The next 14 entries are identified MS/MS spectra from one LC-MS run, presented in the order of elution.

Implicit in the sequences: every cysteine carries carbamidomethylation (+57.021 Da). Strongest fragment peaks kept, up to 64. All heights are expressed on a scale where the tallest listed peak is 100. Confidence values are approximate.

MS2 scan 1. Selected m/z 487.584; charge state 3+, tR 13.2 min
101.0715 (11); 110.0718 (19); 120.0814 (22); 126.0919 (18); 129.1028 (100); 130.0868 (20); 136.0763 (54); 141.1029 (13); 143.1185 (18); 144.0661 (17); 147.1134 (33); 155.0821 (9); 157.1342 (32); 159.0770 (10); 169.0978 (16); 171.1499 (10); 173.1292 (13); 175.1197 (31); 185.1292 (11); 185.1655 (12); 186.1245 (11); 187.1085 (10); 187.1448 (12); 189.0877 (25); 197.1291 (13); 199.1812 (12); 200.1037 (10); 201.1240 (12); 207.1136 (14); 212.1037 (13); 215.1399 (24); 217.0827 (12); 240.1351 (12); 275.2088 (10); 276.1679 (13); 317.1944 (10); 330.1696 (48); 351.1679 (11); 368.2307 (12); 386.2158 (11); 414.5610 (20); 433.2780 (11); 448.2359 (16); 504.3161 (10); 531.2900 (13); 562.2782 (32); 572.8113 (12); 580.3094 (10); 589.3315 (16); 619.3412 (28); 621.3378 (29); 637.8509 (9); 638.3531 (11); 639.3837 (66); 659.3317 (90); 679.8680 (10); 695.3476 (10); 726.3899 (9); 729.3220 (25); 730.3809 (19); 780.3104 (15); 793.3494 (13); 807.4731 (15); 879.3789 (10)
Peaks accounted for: 110.0718 (imm(H)), 129.1028 (y1-H2O), 130.0868 (y1-NH3), 136.0763 (imm(Y)), 147.1134 (y1), 207.1136 (a2), 275.2088 (y2), 433.2780 (y4), 504.3161 (y5), 619.3412 (y6), 729.3220 (b6)
First choice: AYDHELIDASAKK
Probability correct: 99%
PTMs: none
Order taken from the database: A1-L6, S10-A11

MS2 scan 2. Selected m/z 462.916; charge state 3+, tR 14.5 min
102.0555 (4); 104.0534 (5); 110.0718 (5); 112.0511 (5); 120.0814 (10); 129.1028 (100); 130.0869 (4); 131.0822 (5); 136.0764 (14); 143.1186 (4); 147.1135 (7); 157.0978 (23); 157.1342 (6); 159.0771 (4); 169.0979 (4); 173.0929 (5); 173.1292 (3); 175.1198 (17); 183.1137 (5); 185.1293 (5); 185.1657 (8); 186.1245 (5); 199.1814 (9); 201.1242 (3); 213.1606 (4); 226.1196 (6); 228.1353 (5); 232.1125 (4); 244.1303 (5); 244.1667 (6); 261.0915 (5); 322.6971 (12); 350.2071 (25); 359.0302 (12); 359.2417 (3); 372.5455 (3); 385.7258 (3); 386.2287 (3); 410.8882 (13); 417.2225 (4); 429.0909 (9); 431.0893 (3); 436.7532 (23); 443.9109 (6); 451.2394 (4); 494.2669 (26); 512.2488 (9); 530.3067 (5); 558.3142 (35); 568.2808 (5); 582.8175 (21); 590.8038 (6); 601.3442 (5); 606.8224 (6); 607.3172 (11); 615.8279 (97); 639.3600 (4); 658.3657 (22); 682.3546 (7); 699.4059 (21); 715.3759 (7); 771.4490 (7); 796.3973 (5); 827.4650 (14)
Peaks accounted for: 102.0555 (imm(E)), 129.1028 (a2), 157.0978 (b2), 157.1342 (internal AL-CO), 175.1198 (y1), 185.1293 (internal AL), 244.1303 (a3), 322.6971 (y5^2+), 359.2417 (y3), 372.5455 (y9^3+), 410.8882 (y10^3+), 436.7532 (y7^2+), 443.9109 (y11^3+), 494.2669 (y8^2+), 558.3142 (y9^2+), 606.8224 (b11^2+), 607.3172 (y10-NH3^2+), 615.8279 (y10^2+)
First choice: GVDKDLDREALR
Probability correct: 99%
PTMs: none
Order taken from the database: L6-D7, R8-E9, A10-L11

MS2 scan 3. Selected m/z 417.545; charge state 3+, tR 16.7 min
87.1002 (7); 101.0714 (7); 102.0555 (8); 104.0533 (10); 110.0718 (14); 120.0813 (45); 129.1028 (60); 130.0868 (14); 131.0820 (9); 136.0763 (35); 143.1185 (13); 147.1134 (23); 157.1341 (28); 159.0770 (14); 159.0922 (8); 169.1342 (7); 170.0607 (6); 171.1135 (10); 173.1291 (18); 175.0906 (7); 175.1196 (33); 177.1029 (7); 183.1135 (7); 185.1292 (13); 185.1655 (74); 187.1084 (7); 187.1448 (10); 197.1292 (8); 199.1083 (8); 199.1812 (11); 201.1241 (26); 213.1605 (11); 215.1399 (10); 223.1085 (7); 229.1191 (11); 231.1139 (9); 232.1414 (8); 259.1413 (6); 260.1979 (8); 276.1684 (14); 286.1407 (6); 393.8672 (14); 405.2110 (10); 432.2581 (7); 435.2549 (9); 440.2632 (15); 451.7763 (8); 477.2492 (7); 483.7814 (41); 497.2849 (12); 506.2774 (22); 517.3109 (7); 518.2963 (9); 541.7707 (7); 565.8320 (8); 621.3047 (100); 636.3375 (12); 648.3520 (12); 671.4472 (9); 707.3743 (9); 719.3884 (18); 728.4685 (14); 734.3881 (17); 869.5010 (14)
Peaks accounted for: 102.0555 (imm(E)), 120.0813 (imm(F)), 175.1196 (y1), 259.1413 (y2-NH3), 276.1684 (y2), 393.8672 (y9^3+), 405.2110 (y3), 477.2492 (y7^2+), 518.2963 (y4), 541.7707 (y8^2+)
First choice: APECFKIETR
Probability correct: 90%
PTMs: only the fixed ones
Order taken from the database: C4-K6

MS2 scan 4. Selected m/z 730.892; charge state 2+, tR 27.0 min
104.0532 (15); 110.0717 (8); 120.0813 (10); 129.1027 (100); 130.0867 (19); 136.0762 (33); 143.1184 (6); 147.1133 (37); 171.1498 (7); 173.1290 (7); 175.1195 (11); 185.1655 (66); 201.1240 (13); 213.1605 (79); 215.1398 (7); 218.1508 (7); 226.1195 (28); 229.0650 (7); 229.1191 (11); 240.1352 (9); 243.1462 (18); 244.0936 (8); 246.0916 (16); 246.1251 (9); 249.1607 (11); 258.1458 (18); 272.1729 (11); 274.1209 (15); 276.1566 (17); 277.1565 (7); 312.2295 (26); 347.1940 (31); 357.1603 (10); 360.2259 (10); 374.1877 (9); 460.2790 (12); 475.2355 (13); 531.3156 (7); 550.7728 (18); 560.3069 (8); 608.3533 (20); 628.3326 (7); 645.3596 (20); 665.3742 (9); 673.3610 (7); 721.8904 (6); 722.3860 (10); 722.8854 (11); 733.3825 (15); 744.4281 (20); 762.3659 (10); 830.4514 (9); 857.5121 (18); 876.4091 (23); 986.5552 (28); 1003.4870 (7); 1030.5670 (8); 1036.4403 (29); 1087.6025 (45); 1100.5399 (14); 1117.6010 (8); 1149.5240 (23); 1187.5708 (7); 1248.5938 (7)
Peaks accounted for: 104.0532 (imm(M)), 129.1027 (y1-H2O), 130.0867 (y1-NH3), 147.1133 (y1), 229.0650 (b2-NH3), 246.0916 (b2), 258.1458 (y2-H2O), 276.1566 (y2), 347.1940 (y3), 357.1603 (b3-NH3), 374.1877 (b3), 460.2790 (y4), 475.2355 (b4), 531.3156 (y5), 608.3533 (y11^2+), 628.3326 (y6-NH3), 645.3596 (y6), 665.3742 (y12^2+), 721.8904 (precursor-H2O^2+), 722.3860 (precursor-NH3^2+), 722.8854 (precursor-NH3^2+ isotope), 744.4281 (y7), 857.5121 (y8), 986.5552 (y9), 1087.6025 (y10)
First choice: MNKTELVNAIAEK
Probability correct: 99%
PTMs: none
Order taken from the database: none
Probable co-eluting peptide: VLVLCNSDAEAAAK, charge 2, m/z 730.87; its peaks: 213.1605 (b2), 218.1508 (y2), 312.2295 (b3), 360.2259 (y4), 560.3069 (y6), 762.3659 (y8), 876.4091 (y9), 1036.4403 (y10), 1149.5240 (y11), 1248.5938 (y12)

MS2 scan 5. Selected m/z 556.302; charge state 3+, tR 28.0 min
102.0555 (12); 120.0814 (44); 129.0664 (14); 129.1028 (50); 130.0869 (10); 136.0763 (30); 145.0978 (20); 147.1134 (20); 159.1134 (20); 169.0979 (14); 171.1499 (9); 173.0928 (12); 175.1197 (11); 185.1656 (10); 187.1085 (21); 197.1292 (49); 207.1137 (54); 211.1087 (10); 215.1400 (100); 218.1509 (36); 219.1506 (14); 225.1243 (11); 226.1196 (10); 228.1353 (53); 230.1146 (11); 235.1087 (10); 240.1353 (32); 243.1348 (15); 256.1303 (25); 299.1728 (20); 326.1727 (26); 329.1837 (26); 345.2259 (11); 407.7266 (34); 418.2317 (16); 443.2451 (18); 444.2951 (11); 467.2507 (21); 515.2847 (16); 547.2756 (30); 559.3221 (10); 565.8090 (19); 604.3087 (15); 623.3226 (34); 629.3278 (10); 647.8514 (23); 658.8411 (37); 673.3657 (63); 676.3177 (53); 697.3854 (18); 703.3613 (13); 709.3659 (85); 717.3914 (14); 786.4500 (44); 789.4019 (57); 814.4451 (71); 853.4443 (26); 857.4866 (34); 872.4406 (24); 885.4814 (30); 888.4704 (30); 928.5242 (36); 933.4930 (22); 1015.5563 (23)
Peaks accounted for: 120.0814 (imm(F)), 129.1028 (y1-H2O), 130.0869 (y1-NH3), 147.1134 (y1), 256.1303 (b3-H2O), 467.2507 (y9^2+), 515.2847 (y10-NH3^2+), 565.8090 (y11-NH3^2+), 647.8514 (y12^2+), 697.3854 (y13^2+), 933.4930 (y9)
First choice: SSVVFTLPHSHGALSK
Probability correct: 90%
PTMs: none
Order taken from the database: S1-V3, F5-L7, P8-S15

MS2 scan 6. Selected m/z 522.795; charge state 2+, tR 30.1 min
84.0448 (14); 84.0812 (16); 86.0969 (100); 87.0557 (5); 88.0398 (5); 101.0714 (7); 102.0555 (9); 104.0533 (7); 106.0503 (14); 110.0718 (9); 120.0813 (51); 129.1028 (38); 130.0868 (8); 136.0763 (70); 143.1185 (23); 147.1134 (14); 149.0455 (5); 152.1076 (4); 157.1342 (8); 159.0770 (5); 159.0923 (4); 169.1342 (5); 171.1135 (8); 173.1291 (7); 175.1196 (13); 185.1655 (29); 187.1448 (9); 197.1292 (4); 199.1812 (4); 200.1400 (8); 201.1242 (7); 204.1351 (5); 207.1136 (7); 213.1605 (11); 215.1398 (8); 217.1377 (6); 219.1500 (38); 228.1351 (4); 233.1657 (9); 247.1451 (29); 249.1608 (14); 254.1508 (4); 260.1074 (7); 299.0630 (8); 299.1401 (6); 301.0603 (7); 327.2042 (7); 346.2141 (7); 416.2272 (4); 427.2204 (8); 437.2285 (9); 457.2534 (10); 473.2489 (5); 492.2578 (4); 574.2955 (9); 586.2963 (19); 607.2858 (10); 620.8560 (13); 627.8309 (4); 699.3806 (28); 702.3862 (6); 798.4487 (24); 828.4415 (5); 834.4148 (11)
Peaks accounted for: 84.0448 (imm(E-H2O)), 86.0969 (imm(L/I)), 87.0557 (imm(N)), 102.0555 (imm(E)), 120.0813 (imm(F)), 175.1196 (y1), 219.1500 (a2), 247.1451 (b2), 346.2141 (b3), 457.2534 (y4), 586.2963 (y5), 699.3806 (y6), 798.4487 (y7)
First choice: VFVLEANPR
Probability correct: 99%
PTMs: none
Order taken from the database: V1-F2, A6-P8

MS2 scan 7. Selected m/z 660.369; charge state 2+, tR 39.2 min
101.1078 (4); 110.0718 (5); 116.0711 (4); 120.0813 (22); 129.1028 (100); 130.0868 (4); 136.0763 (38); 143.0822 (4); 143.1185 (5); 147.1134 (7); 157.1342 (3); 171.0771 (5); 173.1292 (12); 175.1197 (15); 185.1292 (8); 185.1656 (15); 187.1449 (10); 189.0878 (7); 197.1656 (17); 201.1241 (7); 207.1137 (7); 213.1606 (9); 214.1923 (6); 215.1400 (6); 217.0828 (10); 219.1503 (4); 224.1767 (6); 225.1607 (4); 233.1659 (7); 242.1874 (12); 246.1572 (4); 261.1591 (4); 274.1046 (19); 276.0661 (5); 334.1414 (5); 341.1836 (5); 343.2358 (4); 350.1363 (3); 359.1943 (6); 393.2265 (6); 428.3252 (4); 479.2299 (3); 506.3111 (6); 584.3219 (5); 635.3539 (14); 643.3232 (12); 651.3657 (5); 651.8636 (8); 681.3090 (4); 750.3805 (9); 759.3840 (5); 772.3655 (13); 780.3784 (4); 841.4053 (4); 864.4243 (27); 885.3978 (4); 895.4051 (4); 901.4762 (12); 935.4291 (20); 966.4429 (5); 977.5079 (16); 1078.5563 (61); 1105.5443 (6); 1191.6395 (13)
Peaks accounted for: 101.1078 (a1), 120.0813 (imm(F)), 175.1197 (y1), 214.1923 (a2), 224.1767 (b2-H2O), 225.1607 (b2-NH3), 242.1874 (b2), 246.1572 (y2), 343.2358 (b3), 393.2265 (y3), 506.3111 (y4), 635.3539 (y5), 651.3657 (precursor-H2O^2+), 651.8636 (precursor-NH3^2+), 750.3805 (y6), 864.4243 (y7), 977.5079 (y8), 1078.5563 (y9), 1191.6395 (y10)
First choice: KITLNDEIFAR
Probability correct: 99%
PTMs: none
Order taken from the database: none

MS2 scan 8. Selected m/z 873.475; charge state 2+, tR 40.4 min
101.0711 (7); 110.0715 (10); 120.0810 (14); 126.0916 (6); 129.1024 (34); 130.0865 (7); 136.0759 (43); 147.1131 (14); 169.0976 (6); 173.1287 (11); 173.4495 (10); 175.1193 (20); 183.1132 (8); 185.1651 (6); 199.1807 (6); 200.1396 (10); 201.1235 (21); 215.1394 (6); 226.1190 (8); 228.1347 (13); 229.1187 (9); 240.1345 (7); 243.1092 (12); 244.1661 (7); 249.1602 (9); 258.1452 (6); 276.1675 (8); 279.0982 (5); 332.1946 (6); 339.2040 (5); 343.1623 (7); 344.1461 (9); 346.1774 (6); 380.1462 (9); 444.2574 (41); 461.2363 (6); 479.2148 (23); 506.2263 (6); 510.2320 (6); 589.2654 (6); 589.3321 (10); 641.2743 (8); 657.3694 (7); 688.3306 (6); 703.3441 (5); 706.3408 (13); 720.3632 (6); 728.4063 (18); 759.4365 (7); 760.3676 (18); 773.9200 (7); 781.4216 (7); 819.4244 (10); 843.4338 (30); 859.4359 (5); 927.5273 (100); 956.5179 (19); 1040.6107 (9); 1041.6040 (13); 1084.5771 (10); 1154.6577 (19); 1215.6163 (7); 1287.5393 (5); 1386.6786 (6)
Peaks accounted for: 101.0711 (imm(Q)), 129.1024 (y1-H2O), 130.0865 (y1-NH3), 136.0759 (imm(Y)), 147.1131 (y1), 169.0976 (internal PA), 173.1287 (a2), 183.1132 (b2-H2O), 200.1396 (internal IN-CO), 201.1235 (b2), 226.1190 (internal PAG), 228.1347 (internal IN), 229.1187 (internal DI), 258.1452 (y2-NH3), 279.0982 (internal YD), 332.1946 (y3), 339.2040 (internal IPAG), 343.1623 (internal DIN), 346.1774 (b3-H2O), 380.1462 (internal TYD), 461.2363 (y4), 479.2148 (b4), 506.2263 (internal YDIN), 589.3321 (y5), 688.3306 (b6-H2O), 706.3408 (b6), 759.4365 (y7), 819.4244 (b7), 927.5273 (y9), 1040.6107 (y10), 1154.6577 (y11)
First choice: VTYDINIPAGIKEGQK
Probability correct: 99%
PTMs: none
Order taken from the database: V1-T2, Y3-D4, P8-A9, G10-I11, G14-Q15

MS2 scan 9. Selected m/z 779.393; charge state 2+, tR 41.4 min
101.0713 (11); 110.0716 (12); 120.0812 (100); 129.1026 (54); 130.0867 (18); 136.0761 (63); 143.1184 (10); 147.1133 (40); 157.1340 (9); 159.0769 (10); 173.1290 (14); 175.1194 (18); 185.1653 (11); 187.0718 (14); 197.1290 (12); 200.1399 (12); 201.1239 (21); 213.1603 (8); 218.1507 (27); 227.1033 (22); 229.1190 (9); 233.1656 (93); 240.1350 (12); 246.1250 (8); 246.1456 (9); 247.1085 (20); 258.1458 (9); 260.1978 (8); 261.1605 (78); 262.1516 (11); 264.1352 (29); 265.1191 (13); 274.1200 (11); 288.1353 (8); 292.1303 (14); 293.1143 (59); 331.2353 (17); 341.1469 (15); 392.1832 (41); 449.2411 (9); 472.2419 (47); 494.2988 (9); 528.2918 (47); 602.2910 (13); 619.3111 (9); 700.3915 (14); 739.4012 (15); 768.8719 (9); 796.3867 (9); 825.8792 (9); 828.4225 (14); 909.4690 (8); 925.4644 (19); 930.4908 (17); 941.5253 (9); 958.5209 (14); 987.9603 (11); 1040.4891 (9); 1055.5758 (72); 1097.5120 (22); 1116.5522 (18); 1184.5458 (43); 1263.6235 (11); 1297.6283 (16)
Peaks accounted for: 120.0812 (imm(F)), 129.1026 (y1-H2O), 130.0867 (y1-NH3), 136.0761 (imm(Y)), 147.1133 (y1), 159.0769 (internal GT), 187.0718 (internal GE), 200.1399 (y2-H2O), 201.1239 (y2-NH3), 218.1507 (y2), 233.1656 (a2), 240.1350 (internal ISG-H2O), 247.1085 (internal TY-H2O), 258.1458 (internal ISG), 261.1605 (b2), 265.1191 (internal TY), 331.2353 (y3), 449.2411 (internal TYLA), 494.2988 (y4), 739.4012 (y7), 925.4644 (y9), 1040.4891 (y10), 1097.5120 (y11), 1184.5458 (y12), 1297.6283 (y13)
First choice: IFISGDGESGTYLAK
Probability correct: 99%
PTMs: none
Order taken from the database: I1-F2, G7-E8, S9-T11

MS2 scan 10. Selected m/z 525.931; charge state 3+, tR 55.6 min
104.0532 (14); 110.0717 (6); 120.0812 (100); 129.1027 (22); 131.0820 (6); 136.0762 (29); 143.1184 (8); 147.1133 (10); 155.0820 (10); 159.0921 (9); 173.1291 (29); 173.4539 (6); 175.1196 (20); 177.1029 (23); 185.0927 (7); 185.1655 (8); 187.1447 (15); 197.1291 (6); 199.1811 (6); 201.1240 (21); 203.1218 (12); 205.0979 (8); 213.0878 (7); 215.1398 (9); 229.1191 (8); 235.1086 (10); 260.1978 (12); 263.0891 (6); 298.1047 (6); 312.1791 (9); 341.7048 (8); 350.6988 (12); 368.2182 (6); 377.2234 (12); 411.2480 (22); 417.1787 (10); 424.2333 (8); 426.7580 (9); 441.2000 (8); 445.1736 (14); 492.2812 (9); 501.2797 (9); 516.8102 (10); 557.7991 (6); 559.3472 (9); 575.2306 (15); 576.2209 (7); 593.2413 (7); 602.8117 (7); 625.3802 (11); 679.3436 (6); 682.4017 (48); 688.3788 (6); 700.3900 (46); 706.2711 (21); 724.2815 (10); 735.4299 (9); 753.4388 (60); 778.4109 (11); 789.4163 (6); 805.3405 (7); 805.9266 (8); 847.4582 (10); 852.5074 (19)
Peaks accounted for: 104.0532 (imm(M)), 110.0717 (imm(H)), 120.0812 (imm(F)), 175.1196 (y1), 187.1447 (internal TI-CO), 197.1291 (internal TI-H2O), 215.1398 (internal TI), 263.0891 (internal MM), 298.1047 (b3-NH3), 312.1791 (y2), 341.7048 (y6^2+), 368.2182 (y7-H2O^2+), 377.2234 (y7^2+), 411.2480 (y3), 426.7580 (y8^2+), 445.1736 (b4-NH3), 492.2812 (y9^2+), 557.7991 (y10^2+), 575.2306 (b5-H2O), 593.2413 (b5), 625.3802 (y5), 682.4017 (y6), 706.2711 (b6-H2O), 724.2815 (b6), 735.4299 (y7-H2O), 753.4388 (y7), 805.3405 (b7-H2O), 852.5074 (y8)
First choice: QADFMMVAGTIVHR
Probability correct: 99%
PTMs: none
Order taken from the database: Q1-F4, T10-I11

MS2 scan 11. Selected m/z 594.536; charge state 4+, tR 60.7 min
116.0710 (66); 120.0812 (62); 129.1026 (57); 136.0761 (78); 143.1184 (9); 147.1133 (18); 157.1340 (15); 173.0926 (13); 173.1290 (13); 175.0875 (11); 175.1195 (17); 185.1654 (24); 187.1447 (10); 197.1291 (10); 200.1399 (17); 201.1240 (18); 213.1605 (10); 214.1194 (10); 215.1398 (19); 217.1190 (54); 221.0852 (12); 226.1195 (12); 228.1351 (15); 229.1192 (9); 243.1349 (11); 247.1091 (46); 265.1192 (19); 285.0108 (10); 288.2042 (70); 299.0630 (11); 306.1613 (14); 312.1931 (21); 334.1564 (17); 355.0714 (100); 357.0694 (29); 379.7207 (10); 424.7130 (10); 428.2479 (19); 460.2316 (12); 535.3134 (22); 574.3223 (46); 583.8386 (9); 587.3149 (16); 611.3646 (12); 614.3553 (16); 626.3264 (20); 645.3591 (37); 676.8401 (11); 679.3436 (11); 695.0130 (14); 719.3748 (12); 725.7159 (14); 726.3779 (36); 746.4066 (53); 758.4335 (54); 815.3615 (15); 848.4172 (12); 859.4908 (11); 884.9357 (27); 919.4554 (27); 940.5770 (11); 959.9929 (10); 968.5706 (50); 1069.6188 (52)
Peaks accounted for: 120.0812 (imm(F)), 136.0761 (imm(Y)), 175.1195 (y1), 265.1192 (a2), 288.2042 (y2), 460.2316 (y7-NH3^2+), 626.3264 (y10^2+), 679.3436 (y5), 695.0130 (y17^3+), 815.3615 (b7-H2O), 884.9357 (y14^2+), 919.4554 (y7-NH3)
First choice: EYADKPEYQAMLEKEFDIR
Probability correct: 90%
PTMs: none
Order taken from the database: E1-Y2, A3-K5, P6-Q9, A10-K14, E15-D17
Probable co-eluting peptide: NSKEFLEALTAGAGLEK, charge 3, m/z 593.32; its peaks: 147.1133 (y1), 574.3223 (y6), 645.3591 (y7), 719.3748 (b6), 746.4066 (y8), 848.4172 (b7), 859.4908 (y9)

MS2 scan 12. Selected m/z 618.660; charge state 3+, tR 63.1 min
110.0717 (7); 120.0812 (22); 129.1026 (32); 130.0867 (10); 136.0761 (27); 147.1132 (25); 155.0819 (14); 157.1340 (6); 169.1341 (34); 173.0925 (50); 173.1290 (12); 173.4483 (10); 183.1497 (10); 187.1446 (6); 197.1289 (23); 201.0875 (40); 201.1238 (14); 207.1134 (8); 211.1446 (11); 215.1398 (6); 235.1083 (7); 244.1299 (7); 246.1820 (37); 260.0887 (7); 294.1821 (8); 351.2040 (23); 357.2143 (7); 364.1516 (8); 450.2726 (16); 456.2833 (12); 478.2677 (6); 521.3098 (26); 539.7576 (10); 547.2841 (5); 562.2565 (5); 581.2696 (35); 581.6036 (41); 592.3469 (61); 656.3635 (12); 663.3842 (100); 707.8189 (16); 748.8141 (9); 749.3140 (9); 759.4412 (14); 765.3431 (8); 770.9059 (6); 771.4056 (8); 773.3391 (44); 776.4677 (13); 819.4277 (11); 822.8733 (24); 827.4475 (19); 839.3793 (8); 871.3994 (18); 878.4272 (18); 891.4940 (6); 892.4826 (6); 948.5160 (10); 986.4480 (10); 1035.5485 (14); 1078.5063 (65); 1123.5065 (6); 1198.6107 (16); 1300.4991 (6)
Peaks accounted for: 120.0812 (imm(F)), 129.1026 (y1-H2O), 130.0867 (y1-NH3), 136.0761 (imm(Y)), 147.1132 (y1), 173.0925 (a2), 201.0875 (b2), 244.1299 (internal DK), 260.0887 (internal SGD), 294.1821 (y2), 351.2040 (y3), 357.2143 (internal LDK), 450.2726 (y4), 456.2833 (internal LDKV), 478.2677 (internal KVYS), 521.3098 (y5), 539.7576 (b10^2+), 592.3469 (y6), 656.3635 (b6), 663.3842 (y7), 759.4412 (y8-NH3), 770.9059 (y15^2+), 771.4056 (y15^2+ isotope), 776.4677 (y8), 819.4277 (b7), 827.4475 (y16^2+), 891.4940 (y9), 948.5160 (y10), 1035.5485 (y11), 1078.5063 (b10), 1198.6107 (y12)
First choice: AELDKVYSGDIAAAVGFK
Probability correct: 99%
PTMs: none
Order taken from the database: A1-E2, D4-V6

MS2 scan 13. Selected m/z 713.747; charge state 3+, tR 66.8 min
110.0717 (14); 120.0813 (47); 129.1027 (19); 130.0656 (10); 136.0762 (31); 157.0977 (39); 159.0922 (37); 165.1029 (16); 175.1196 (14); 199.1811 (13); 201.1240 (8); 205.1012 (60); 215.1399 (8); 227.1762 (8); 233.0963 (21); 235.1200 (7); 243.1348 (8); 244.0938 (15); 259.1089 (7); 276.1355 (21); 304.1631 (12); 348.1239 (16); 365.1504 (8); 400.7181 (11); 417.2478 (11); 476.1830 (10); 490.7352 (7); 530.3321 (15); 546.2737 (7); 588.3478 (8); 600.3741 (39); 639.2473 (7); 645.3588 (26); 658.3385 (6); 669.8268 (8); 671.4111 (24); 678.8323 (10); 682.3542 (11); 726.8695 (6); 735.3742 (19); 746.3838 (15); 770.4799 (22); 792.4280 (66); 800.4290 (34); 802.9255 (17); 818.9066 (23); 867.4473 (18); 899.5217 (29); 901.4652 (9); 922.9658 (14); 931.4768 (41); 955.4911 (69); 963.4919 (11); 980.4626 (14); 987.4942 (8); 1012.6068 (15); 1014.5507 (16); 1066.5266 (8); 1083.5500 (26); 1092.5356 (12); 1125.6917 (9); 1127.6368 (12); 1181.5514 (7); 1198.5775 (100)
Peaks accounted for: 129.1027 (y1-H2O), 215.1399 (y4-NH3^2+), 600.3741 (y6), 671.4111 (y7), 770.4799 (y8), 899.5217 (y9), 901.4652 (b8), 1012.6068 (y10), 1014.5507 (b9), 1125.6917 (y11), 1127.6368 (b10)
First choice: IKDISENTILIEVAPGVSLK
Probability correct: 90%
PTMs: none
Order taken from the database: I1-T8, P15-K20

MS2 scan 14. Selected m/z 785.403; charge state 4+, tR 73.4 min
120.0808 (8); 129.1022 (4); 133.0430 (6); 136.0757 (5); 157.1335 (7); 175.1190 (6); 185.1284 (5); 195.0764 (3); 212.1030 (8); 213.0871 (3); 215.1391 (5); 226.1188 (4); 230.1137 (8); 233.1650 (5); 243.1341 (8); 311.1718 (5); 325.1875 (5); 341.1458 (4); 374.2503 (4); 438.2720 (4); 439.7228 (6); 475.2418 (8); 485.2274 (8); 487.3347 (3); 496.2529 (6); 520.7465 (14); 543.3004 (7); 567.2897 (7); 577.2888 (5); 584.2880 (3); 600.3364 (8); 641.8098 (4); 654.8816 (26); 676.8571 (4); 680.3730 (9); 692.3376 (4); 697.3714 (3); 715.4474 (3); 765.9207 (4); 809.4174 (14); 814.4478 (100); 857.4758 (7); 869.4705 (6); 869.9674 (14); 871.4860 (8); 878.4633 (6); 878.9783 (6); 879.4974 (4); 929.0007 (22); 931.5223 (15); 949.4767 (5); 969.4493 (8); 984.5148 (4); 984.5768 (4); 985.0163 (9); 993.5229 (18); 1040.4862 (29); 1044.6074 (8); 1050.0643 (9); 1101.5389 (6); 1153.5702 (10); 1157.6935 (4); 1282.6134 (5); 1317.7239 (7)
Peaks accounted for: 133.0430 (imm(C(cam))), 157.1335 (internal IA-CO), 175.1190 (y1), 185.1284 (internal IA), 212.1030 (internal PN), 215.1391 (internal LE-CO), 226.1188 (internal QP), 230.1137 (internal TQ), 243.1341 (internal LE), 311.1718 (internal PNV), 374.2503 (y3), 485.2274 (b9^2+), 487.3347 (y4), 496.2529 (b5), 520.7465 (b10^2+), 543.3004 (y14^3+), 567.2897 (b6), 577.2888 (b11^2+), 584.2880 (internal PNVCL), 641.8098 (b12^2+), 680.3730 (b7), 692.3376 (b13^2+), 697.3714 (internal PNVCLI), 715.4474 (y6), 765.9207 (y13^2+), 809.4174 (b8), 814.4478 (y14^2+), 869.4705 (y15-H2O^2+), 869.9674 (y15-NH3^2+), 929.0007 (y16^2+), 931.5223 (y8), 969.4493 (b9), 984.5148 (y17-H2O^2+), 985.0163 (y17-NH3^2+), 993.5229 (y17^2+), 1040.4862 (b10), 1044.6074 (y9), 1050.0643 (y18^2+), 1153.5702 (b11), 1157.6935 (y10), 1282.6134 (b12), 1317.7239 (y11)
First choice: SASHIALECALETQPNVCLISEEVLAKR
Probability correct: 99%
PTMs: only the fixed ones
Order taken from the database: S1-I5, N16-V17, S21-E22, E23-V24, A26-K27

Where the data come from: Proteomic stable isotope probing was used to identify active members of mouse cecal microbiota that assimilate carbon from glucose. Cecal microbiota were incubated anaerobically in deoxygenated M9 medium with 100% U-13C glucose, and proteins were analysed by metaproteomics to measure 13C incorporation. Conditions of this sample: organism: mouse cecal microbiota; treatment: 100% U-13C glucose labelling; medium: deoxygenated M9 medium with 0.3 g/L sodium thioglycolate; setting: anaerobic incubation. The proteins had been digested by trypsin. These are HCD spectra acquired on Orbitrap Fusion Lumos.